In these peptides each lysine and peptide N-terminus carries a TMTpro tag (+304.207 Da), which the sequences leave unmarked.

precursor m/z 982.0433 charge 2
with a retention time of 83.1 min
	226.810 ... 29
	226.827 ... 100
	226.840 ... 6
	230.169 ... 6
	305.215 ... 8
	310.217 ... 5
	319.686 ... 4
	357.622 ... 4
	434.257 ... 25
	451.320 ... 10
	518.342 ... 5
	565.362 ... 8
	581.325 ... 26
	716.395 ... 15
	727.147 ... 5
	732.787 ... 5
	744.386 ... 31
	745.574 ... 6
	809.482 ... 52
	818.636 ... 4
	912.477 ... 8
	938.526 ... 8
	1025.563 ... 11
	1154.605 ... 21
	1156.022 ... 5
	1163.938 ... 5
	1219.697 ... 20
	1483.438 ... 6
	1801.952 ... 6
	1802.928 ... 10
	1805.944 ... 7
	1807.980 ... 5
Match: EFYPALEPFNK
Estimated confidence: 0.99
Alternative assignments: -
Monoisotopic mass: 1962.0748 Da
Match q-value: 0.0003
Observed mass: 1962.072 Da
Marked peaks: {"tag ion": 305.215, "b1": 434.257, "y1": 451.320, "y2": 565.362, "b2": 581.325, "a3": 716.395, "b3": 744.386, "y4": 809.482, "b5": 912.477, "y5": 938.526, "b6": 1025.563, "b7": 1154.605, "y8": 1219.697}

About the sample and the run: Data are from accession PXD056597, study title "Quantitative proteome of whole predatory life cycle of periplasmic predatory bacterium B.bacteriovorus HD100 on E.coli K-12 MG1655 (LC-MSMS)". Sample organism: Bdellovibrio bacteriovorus HD100. The proteins had been digested by trypsin. Measured on Orbitrap Fusion Lumos.